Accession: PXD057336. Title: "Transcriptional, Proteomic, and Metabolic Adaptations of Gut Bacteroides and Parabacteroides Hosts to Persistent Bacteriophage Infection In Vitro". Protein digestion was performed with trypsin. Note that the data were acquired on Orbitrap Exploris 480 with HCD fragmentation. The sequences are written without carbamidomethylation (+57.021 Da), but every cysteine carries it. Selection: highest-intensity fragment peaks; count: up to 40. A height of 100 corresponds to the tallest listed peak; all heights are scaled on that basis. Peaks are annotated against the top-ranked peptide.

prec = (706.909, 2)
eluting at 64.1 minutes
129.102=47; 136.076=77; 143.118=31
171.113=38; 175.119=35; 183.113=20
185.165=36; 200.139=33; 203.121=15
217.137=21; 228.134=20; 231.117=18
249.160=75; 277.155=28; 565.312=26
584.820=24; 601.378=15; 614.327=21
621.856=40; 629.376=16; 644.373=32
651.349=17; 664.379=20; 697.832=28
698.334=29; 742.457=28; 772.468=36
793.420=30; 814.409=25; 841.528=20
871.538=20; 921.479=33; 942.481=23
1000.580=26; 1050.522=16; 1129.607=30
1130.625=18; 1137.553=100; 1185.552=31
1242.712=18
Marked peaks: {"y6": 644.373, "y7": 772.468, "y8": 871.538, "y9": 1000.580, "y10++": 565.312, "y11": 1242.712, "y11++": 621.856, "b2": 171.113, "b11++": 584.820, "a2": 143.118}
Putative peptide: AVLEEVKGRADLL
Probability correct: 0.50
Not ruled out: AVLEEVKGRADLI (0.50)
Probably mixed in: YLSEQEVNYLR (2+, m/z 707.35): y1 175.119, b2 277.155, y5 664.379, y6 793.420, y7 921.479, y8 1050.522, y9 1137.553